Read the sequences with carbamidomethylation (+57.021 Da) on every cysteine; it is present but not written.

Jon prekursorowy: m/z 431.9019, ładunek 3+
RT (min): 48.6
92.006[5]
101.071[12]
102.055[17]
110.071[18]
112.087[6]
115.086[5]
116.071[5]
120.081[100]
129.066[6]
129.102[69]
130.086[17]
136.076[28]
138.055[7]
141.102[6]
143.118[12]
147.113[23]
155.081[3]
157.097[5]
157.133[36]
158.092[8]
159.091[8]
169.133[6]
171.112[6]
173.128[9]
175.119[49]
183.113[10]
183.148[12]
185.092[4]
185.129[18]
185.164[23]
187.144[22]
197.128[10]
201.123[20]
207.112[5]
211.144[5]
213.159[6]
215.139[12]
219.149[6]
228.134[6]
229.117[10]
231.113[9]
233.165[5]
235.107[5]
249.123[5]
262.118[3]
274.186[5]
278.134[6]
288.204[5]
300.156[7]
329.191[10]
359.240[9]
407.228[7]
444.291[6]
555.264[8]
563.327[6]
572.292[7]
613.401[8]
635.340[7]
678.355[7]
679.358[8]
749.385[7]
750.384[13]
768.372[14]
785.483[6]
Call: LAIDLGGVHNER (good, 90%)
Calculated mass: 1292.6837 Da; Mass error: +0.1 ppm; Intensity explained: 22%; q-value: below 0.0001; Source protein: PA14 domain-containing protein (PANT1444_LOCUS8344, A0A7S0HLQ8); Position in protein: 11-22; Observed mass: 1292.684 Da; Order not fixed by the main ion series: L1-A2, I3-L5, G6-V8, H9-E11
Annotation:
y1+: 175.119
y4+: 555.264
y4++: 278.134
y7+: 768.372
b2+: 185.129
y1-NH3+: 158.092
a2+: 157.133
immonium E: 102.055
immonium H: 110.071
immonium R-NH3: 112.087

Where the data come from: Sampled organism(s): Phaeocystis antarctica. Proteolytic enzyme: trypsin. Acquired on Q Exactive.